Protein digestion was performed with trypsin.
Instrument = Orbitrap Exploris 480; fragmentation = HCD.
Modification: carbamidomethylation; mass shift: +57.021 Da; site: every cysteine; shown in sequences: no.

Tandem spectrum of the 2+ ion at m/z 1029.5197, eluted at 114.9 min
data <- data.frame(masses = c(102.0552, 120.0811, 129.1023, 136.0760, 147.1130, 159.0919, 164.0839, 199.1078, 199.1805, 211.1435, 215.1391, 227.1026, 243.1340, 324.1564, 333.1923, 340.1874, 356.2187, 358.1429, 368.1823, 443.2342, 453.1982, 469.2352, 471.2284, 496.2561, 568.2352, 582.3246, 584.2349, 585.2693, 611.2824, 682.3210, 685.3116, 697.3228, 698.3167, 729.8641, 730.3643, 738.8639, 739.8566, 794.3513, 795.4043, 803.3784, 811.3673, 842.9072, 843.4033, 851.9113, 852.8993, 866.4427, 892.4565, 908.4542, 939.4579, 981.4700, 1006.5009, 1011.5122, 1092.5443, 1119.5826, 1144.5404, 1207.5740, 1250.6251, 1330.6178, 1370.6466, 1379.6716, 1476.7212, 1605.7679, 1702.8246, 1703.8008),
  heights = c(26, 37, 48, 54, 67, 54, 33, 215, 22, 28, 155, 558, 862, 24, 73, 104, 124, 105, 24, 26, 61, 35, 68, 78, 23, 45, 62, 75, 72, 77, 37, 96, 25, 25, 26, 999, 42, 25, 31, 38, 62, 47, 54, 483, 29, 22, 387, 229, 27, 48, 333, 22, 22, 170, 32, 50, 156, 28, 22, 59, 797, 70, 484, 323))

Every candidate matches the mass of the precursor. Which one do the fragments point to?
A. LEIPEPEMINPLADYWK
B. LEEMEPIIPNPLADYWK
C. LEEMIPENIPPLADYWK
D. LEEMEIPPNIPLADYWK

Pick A, LEIPEPEMINPLADYWK.

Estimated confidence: 99%
Peak assignments:
mz,ion
102.0552,imm(E)
129.1023,y1-H2O+
136.0760,imm(Y)
147.1130,y1+
159.0919,imm(W)
199.1078,internal-PE-CO
211.1435,internal-IP
215.1391,a2+
227.1026,internal-PE
243.1340,b2+
324.1564,internal-PEP
333.1923,y2+
340.1874,internal-EIP
356.2187,b3+
358.1429,internal-PEM
453.1982,internal-PEPE
471.2284,internal-PEMI
496.2561,y3+
584.2349,internal-PEPEM
585.2693,internal-PEMIN
611.2824,y4+
682.3210,y5+
697.3228,internal-PEPEMI
729.8641,y12-H2O++
730.3643,y12-H2O++ M+1
738.8639,y12++
795.4043,y6+
803.3784,y13++
842.9072,y14-H2O++
843.4033,y14-NH3++
851.9113,y14++
892.4565,y7+
908.4542,y15++
939.4579,b8+
1006.5009,y8+
1119.5826,y9+
1250.6251,y10+
1379.6716,y11+
1476.7212,y12+
1605.7679,y13+
1702.8246,y14+